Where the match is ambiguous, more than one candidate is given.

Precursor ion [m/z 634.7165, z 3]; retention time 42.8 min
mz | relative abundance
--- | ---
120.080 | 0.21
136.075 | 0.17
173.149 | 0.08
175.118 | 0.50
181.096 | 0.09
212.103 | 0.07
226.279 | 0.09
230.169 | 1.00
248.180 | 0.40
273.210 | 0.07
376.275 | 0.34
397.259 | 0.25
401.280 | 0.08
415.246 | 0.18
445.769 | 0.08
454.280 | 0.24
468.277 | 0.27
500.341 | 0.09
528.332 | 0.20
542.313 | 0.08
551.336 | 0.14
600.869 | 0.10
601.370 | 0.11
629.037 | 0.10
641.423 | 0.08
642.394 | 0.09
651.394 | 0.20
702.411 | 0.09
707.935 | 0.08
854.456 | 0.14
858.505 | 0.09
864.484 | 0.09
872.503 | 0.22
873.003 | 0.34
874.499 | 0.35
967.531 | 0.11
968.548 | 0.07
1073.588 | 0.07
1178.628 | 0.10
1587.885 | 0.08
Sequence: (tmt)-EK(tmt)LSQGVTLVVDR
Match confidence: confident, 99%
Modifications: a TMT 6/10/11-plex tag on the N-terminus and a TMT 6/10/11-plex tag on K2; Protein's organism: Homo sapiens; Observed mass: 1901.128 Da; Residues the ladder does not order: E1-L3, S4-Q5, V10-D12
Explained peaks: 175.118 (y1); 230.169 (whole tag); 551.336 (b6^2+); 600.869 (b7^2+); 601.370 (y5); 629.037 (p-17^3+); 642.394 (b8-18^2+); 651.394 (b8^2+); 702.411 (y6); 707.935 (b9^2+); 858.505 (y8); 968.548 (y9-18); 1073.588 (y10)

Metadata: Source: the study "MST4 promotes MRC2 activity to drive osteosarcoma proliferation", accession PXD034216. Material from Homo sapiens was analysed. Sample conditions: strain: SaOS-2; material: osteosarcoma cells; tmt mix: MST4 overexpression and empty vector control, three replicates each. The peptides result from digestion with trypsin. Spectra were acquired by HCD fragmentation; the instrument was Orbitrap Fusion.